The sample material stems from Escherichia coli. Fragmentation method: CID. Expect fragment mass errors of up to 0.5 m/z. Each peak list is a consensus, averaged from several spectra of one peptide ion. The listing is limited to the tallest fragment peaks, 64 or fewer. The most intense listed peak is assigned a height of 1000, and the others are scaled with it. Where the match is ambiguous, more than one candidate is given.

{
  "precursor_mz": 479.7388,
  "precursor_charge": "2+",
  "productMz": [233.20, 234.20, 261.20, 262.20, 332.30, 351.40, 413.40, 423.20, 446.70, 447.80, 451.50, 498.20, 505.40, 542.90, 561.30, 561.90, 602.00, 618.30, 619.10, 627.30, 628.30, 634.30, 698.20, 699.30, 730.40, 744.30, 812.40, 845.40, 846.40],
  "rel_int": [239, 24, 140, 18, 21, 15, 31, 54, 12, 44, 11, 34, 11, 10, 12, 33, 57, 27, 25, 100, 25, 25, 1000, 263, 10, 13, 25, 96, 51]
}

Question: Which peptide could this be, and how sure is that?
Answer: LFAEM(ox)GFK
Conf.: very high, 99%

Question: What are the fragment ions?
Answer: 233.20 (a2) | 261.20 (b2) | 332.30 (b3) | 423.20 (y7 2+) | 498.20 (y4) | 627.30 (y5) | 628.30 (y5 M+1) | 698.20 (y6) | 699.30 (y6 M+1) | 812.40 (b7) | 845.40 (y7) | 846.40 (y7 M+1)

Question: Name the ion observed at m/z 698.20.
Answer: Identity of m/z 698.20: y6 - the last 6 residues (AEMGFK), charge 1+.